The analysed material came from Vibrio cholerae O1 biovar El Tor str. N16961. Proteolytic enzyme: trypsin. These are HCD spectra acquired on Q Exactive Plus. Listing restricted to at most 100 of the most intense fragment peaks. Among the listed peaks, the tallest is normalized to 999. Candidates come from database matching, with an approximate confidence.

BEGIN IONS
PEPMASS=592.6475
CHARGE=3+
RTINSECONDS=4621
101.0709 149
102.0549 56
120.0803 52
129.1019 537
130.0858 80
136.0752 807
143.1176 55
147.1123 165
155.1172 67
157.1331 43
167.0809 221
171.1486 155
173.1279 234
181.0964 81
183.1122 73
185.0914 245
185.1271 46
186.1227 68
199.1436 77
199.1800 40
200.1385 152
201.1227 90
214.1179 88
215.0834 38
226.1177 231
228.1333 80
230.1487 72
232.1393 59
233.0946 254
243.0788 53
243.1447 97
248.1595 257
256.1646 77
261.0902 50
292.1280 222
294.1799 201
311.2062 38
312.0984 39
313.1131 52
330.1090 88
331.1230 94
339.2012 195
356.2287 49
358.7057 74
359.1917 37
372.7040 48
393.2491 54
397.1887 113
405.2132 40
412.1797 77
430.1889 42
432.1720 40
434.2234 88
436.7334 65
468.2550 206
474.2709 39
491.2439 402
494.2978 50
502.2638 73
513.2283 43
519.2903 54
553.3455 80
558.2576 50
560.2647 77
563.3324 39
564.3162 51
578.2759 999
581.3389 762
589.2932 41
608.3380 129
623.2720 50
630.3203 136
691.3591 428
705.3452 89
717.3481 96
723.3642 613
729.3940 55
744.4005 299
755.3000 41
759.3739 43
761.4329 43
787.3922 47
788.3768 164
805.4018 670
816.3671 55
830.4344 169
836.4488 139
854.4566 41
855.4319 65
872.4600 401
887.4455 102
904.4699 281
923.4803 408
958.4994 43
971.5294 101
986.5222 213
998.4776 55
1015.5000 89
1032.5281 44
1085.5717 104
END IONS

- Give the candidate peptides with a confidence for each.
  1) GGKPQIYQVNLSGGETK	0.99

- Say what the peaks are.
  imm. Q 101.0709 | imm. E 102.0549 | y1-H2O 129.1019 | y1-NH3 130.0858 | imm. Y 136.0752 | y1 147.1123 | internal LS-CO 173.1279 | internal LS-H2O 183.1122 | internal GK 186.1227 | internal QV-CO 200.1385 | internal LS 201.1227 | internal VN 214.1179 | b3-NH3 226.1177 | internal QV 228.1333 | y2-H2O 230.1487 | b3 243.1447 | y2 248.1595 | internal YQ 292.1280 | internal SGGE 331.1230 | internal PQI 339.2012 | y3-H2O 359.1917 | b7++ 372.7040 | internal QIY 405.2132 | y4 434.2234 | b8++ 436.7334 | b5 468.2550 | y5 491.2439 | internal PQIY 502.2638 | a6 553.3455 | y6-H2O 560.2647 | b6-H2O 563.3324 | b6-NH3 564.3162 | y6 578.2759 | b6 581.3389 | y11-H2O++ 589.2932 | internal PQIYQ 630.3203 | y7 691.3591 | internal PQIYQV 729.3940 | b7 744.4005 | y8-H2O 787.3922 | y8-NH3 788.3768 | y8 805.4018 | b8-H2O 854.4566 | b8-NH3 855.4319 | b8 872.4600 | y9-NH3 887.4455 | y9 904.4699 | b9 971.5294 | y10-NH3 1015.5000 | y10 1032.5281 | b10 1085.5717